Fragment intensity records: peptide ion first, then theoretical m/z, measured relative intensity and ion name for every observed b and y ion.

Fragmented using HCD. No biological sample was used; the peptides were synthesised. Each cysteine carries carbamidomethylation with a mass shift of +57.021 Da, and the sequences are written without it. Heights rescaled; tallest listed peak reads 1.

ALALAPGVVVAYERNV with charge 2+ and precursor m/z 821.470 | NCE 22
<pre>
(185.1284 0.05) [b(2)]
(232.1292 0.01) [y(2)]
(256.1656 0.26) [b(3)]
(369.2496 0.28) [b(4)]
(388.2303 0.03) [y(3)]
(440.2867 0.70) [b(5)]
(517.2729 0.04) [y(4)]
(537.3395 0.03) [b(6)]
(594.3610 0.01) [b(7)]
(601.8300 0.43) [y(11)++]
(637.3486 0.16) [y(12)++]
(680.3362 0.07) [y(5)]
(693.4294 0.08) [b(8)]
(693.8906 0.04) [y(13)++]
(729.4092 0.05) [y(14)++]
(751.3734 0.08) [y(6)]
(762.9303 0.03) [b(15)++]
(792.4978 0.04) [b(9)]
(850.4418 0.08) [y(7)]
(891.5662 0.03) [b(10)]
(949.5101 0.11) [y(8)]
(962.6033 0.02) [b(11)]
(1048.5786 0.02) [y(9)]
(1105.6000 0.03) [y(10)]
(1125.6666 0.01) [b(12)]
(1202.6528 1.00) [y(11)]
(1273.6899 0.15) [y(12)]
(1386.7739 0.02) [y(13)]
(1457.8110 0.01) [y(14)]
</pre>

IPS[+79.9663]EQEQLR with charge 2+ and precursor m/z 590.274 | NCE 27
<pre>
(175.1190 0.04) [y(1)]
(211.1441 0.05) [b(2)]
(288.2030 0.03) [y(2)]
(416.2616 0.03) [y(3)]
(533.7319 1.00) [y(8)++]
(545.3042 0.05) [y(4)]
(673.3628 0.04) [y(5)]
(802.4053 0.05) [y(6)]
(892.3448 0.01) [b(7)]
(969.4037 0.09) [y(7)]
(1066.4564 0.03) [y(8)]
</pre>

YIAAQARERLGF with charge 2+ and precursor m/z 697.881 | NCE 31
<pre>
(223.1077 0.16) [y(2)]
(277.1547 1.00) [b(2)]
(348.1918 0.69) [b(3)]
(419.2289 0.13) [b(4)]
(488.7698 0.12) [y(8)++]
(492.2929 0.35) [y(4)]
(524.2883 0.13) [y(9)++]
(530.2883 0.72) [b(9)++]
(559.8069 0.44) [y(10)++]
(586.8304 0.15) [b(10)++]
(615.3411 0.19) [b(11)++]
(616.3489 0.15) [y(11)++]
(621.3355 0.19) [y(5)]
(903.4683 0.22) [b(8)]
(1118.6066 0.19) [y(10)]
</pre>